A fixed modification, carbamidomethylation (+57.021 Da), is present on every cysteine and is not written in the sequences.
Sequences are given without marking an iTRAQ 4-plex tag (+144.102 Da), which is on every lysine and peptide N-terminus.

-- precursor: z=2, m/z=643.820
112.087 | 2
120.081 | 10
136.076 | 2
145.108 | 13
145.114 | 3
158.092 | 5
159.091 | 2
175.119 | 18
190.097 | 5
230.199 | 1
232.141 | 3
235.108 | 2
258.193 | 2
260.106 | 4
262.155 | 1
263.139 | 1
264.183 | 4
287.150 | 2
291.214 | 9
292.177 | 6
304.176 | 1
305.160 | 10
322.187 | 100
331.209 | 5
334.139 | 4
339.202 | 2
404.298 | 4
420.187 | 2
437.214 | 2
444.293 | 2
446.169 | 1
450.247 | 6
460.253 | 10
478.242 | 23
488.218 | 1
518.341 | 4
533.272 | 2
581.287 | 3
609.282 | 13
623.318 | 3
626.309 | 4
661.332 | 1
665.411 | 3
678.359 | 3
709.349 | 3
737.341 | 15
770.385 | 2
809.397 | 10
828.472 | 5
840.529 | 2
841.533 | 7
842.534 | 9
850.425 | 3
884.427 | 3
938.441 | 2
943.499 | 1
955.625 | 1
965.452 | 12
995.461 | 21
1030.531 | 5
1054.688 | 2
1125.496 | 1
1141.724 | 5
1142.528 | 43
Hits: {"FGEMQLDFR": "99%"}
Backbone bonds with an ion: 8 of 8
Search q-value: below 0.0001
Protein's organism: Mus musculus
Observed mass: 1285.625 Da
Order taken from the database: none
Annotated peaks: 112.09 is Imm-R-NH3, 120.08 is Imm-F, 145.11 is tag ion, 158.09 is y1-NH3, 175.12 is y1, 260.11 is internal MQ, 264.18 is a1, 292.18 is b1, 304.18 is y2-H2O, 305.16 is y2-NH3, 322.19 is y2, 420.19 is y3-NH3, 437.21 is y3, 446.17 is internal GEMQ, 450.25 is a3, 478.24 is b3, 488.22 is internal MQLD, 533.27 is y4-NH3, 581.29 is a4, 609.28 is b4, 661.33 is y5-NH3, 678.36 is y5, 709.35 is a5, 737.34 is b5, 809.40 is y6, 850.43 is b6, 938.44 is y7, 965.45 is b7, 995.46 is y8

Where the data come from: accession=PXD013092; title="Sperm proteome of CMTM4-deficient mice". The biological material was derived from Mus musculus. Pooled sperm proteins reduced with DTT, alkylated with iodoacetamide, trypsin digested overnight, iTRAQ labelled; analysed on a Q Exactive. Recorded for this sample: material: sperm; itraq mix: Cmtm4 knockout and wild type. Enzymatic digestion was performed using trypsin. Spectra from Q Exactive.